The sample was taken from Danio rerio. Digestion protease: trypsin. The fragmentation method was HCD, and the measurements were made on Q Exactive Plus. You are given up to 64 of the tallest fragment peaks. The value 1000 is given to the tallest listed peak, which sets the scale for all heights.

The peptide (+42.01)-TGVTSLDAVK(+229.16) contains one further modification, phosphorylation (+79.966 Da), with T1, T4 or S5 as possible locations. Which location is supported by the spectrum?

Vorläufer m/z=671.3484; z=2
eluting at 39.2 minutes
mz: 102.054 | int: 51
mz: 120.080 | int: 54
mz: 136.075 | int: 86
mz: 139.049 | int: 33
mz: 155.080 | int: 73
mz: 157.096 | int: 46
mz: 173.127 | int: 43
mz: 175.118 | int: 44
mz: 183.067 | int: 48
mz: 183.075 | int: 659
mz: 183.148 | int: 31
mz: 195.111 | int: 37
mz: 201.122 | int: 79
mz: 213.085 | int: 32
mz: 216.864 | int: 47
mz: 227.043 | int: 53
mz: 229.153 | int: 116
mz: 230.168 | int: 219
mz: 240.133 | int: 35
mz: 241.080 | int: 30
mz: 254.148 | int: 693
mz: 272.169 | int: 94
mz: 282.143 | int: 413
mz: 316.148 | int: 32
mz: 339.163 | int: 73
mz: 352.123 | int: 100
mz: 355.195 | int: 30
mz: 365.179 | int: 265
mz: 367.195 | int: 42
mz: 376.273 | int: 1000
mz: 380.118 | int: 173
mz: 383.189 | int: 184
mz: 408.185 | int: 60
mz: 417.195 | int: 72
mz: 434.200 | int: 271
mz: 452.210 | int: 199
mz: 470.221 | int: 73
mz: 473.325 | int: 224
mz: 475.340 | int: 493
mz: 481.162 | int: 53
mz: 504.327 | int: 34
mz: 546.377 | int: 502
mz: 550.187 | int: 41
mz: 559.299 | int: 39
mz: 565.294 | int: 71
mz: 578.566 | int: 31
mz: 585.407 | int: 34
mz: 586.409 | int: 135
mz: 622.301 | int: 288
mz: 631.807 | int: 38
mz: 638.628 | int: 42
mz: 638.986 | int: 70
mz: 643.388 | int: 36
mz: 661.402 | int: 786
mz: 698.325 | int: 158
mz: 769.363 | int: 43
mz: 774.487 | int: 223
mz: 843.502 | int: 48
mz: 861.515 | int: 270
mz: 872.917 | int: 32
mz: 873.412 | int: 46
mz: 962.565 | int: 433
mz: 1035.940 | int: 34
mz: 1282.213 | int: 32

Looking at b3 at 380.118 and y7 at 962.565, the match is with T1, not with T4. Compatible with b3 at 380.118, y6 at 861.515 and y7 at 962.565: T1. Not compatible: S5. Site: T1. Peptide: (+42.01)-T(+79.97)GVTSLDAVK(+229.16).

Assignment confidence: 0.99
Peak annotations:
157.10	int(GV)
173.13	int(VT-CO)
183.08	b2-H3PO4
201.12	int(VT)
230.17	tag ion
282.14	b3-H3PO4
316.15	int(SLD)
352.12	a3
376.27	y1
380.12	b3
383.19	b4-H3PO4
417.20	int(TSLD)
470.22	b5-H3PO4
475.34	y2
481.16	b4
546.38	y3
550.19	b5-H2O
643.39	y4-H2O
661.40	y4
698.33	b7-H3PO4
769.36	b8-H3PO4
774.49	y5
843.50	y6-H2O
861.52	y6
962.57	y7